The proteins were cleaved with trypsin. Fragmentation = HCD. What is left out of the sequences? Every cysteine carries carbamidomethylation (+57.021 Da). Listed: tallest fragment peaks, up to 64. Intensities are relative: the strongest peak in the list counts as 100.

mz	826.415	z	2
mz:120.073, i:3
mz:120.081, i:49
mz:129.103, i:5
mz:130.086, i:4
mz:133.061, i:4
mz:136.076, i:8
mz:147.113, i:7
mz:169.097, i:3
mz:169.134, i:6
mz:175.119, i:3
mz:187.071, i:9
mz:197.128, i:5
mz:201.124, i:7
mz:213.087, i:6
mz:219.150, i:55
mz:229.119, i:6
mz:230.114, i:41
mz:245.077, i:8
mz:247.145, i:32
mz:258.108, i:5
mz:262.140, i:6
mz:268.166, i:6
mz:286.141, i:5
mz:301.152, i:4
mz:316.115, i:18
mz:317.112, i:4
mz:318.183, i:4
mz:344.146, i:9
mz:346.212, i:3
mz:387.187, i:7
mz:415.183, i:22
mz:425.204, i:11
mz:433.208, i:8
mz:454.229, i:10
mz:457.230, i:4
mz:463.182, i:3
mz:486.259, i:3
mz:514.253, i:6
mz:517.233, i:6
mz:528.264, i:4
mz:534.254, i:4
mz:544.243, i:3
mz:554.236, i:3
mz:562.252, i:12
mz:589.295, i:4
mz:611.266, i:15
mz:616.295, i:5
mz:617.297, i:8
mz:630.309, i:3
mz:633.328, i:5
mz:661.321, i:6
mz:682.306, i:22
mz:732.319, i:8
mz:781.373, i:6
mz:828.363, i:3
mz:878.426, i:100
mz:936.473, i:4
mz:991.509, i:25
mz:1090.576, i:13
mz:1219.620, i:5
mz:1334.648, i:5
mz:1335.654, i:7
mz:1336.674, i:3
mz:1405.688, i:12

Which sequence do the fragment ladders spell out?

For the precursor at m/z 826.415 in charge state 2+, the neutral mass is 1650.815 Da.

y series, reading in from the C-terminus, initial value water plus a proton (19.018):
y1 147.113: +128.095 = K
y2 262.140: +115.027 = D
y3 425.204: +163.064 = Y
y? 611.266: +186.062 = a gap, perhaps W, or A + D, or E + G
y? 682.306: +71.040 = A
y? 781.373: +99.067 = V
y? 878.426: +97.053 = P
y? 991.509: +113.083 = L/I
y? 1090.576: +99.067 = V
y? 1219.620: +129.044 = E
y? 1334.648: +115.028 = D
y? 1405.688: +71.040 = A
Taking the last y ion from MH+ leaves 246.13 = a gap, perhaps F + V

Here is the b series, read from the N-terminus and starting from a proton (1.007):
b2 247.145: +246.138 = a gap, perhaps F + V
b3 318.183: +71.038 = A
b4 433.208: +115.025 = D
b5 562.252: +129.044 = E
b6 661.321: +99.069 = V

Putting the steps together: (246.138 Da)ADEVLPVA(186.062 Da)YDK. This is not a full sequence. L = Leu or Ile.

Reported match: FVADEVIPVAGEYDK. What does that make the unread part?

The gap of 246.138 is FV, calculated 246.137.
The gap of 186.062 is GE, calculated 186.064.
Its calculated mass is 1650.814 Da, and the precursor gives 1650.815.

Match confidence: 99%
Annotated peaks:
147.113 y1
262.140 y2
425.204 y3
611.266 y5
682.306 y6
781.373 y7
878.426 y8
991.509 y9
1090.576 y10
1219.620 y11
1334.648 y12
1405.688 y13
247.145 b2
318.183 b3
433.208 b4
562.252 b5
661.321 b6
129.103 y1-H2O
130.086 y1-NH3
544.243 b5-H2O
219.150 a2
534.254 a5
633.328 a6
169.134 int(PV-CO)
187.071 int(AD)
197.128 int(PV)
201.124 int(EV-CO)
229.119 int(EV)
245.077 int(DE)
258.108 int(AGE)
268.166 int(PVA)
286.141 int(VAD)
316.115 int(ADE)
344.146 int(DEV)
415.183 int(VADE)
454.229 int(PVAGE)
457.230 int(DEVI)
617.297 int(PVAGEY)
120.081 immonium F
136.076 immonium Y
1335.654 y12 iso1